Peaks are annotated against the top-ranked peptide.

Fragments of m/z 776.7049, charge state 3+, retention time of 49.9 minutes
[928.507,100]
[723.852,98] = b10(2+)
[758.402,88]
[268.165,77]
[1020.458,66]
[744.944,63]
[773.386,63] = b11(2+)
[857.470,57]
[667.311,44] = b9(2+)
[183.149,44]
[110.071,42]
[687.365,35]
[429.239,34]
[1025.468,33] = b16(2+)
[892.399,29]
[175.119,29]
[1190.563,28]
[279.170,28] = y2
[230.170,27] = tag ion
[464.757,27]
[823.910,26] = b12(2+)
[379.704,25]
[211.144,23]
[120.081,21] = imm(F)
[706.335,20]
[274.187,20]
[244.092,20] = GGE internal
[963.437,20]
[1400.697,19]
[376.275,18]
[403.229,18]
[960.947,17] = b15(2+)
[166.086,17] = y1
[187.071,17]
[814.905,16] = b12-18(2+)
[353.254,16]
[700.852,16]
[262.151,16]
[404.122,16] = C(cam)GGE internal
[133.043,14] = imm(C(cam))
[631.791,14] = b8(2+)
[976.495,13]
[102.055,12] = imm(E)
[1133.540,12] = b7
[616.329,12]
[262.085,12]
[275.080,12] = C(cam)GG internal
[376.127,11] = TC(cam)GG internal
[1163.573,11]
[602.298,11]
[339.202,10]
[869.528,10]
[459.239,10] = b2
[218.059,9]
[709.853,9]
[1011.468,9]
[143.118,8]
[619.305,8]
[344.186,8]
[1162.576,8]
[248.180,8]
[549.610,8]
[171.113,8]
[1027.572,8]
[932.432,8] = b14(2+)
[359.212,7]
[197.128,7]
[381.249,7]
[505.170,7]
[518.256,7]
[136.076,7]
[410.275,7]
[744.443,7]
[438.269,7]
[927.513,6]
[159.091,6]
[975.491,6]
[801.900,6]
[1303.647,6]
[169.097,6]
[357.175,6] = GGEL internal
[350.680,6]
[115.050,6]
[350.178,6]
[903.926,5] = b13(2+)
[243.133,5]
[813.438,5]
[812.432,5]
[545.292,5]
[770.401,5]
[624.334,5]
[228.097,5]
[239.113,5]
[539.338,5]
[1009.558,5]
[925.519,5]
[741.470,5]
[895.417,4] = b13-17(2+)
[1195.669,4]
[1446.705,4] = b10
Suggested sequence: (tmt)-NDRPNFC(cam)EALVTC(cam)GGELF (confidence 0.99)
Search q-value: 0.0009
Neutral mass: 2327.093 Da
Cleavage: one end was not made by the enzyme
Residues the ladder does not order: N1-D2, R3-C7

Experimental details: Sample organism: Oceanidesulfovibrio marinus. Recorded for this sample: run type: fraction series; strain: CS1; material: cells. The proteins underwent trypsin digestion. Fragment spectra were generated by HCD and measured on Q Exactive Plus.